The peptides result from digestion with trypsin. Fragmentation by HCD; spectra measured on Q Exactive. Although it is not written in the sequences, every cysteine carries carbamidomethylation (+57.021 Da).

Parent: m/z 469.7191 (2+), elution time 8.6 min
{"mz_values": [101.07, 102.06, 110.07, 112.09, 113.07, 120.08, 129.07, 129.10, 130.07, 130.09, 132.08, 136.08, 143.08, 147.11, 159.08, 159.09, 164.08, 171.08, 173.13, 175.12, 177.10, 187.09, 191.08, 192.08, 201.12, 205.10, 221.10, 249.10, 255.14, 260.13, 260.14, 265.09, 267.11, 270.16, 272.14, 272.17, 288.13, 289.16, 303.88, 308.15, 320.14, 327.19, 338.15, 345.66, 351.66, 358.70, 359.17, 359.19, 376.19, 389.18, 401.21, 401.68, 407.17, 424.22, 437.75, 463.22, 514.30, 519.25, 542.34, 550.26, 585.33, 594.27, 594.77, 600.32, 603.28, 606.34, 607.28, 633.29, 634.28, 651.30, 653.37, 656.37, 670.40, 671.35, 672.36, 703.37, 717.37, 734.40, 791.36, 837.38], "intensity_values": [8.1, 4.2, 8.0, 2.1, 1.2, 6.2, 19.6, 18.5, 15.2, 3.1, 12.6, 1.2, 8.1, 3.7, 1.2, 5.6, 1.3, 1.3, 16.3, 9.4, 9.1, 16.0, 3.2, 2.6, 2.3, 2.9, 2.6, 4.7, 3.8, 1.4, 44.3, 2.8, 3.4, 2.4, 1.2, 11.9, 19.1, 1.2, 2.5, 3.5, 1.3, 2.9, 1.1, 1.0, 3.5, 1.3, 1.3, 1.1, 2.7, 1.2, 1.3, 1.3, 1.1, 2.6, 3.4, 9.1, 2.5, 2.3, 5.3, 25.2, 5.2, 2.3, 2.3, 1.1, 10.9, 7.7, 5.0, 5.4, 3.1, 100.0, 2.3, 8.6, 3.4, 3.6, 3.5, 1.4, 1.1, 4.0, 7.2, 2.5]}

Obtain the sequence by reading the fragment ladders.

The precursor at m/z 469.7191, charge 2+, has a neutral mass of 937.424 Da.

y ladder, starting at 19.018 for water plus a proton, read from the C-terminus:
y1 175.12: +156.10 = R
y2 289.16: +114.04 = N
y3 376.19: +87.03 = S
y4 463.22: +87.03 = S
y5 550.26: +87.04 = S
y6 651.30: +101.04 = T
y7 837.38: +186.08 = W
Remaining mass between the last y ion and MH+: 101.05 = T

b ions in order from the N-terminus, measured from a proton (1.007):
b2 288.13: +287.12 = a gap that could be M + R, or T + W
b3 389.18: +101.05 = T

Peptide match TWTSSSNR; calc. mass 937.425 Da.

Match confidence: 99%
Peaks accounted for:
  112.09 immonium R-NH3
  159.09 immonium W
  175.12 y1
  260.14 a2
  272.14 y2-NH3
  288.13 b2
  289.16 y2
  359.17 y3-NH3
  376.19 y3
  389.18 b3
  463.22 y4
  550.26 y5
  633.29 y6-H2O
  634.28 y6-NH3
  651.30 y6
  837.38 y7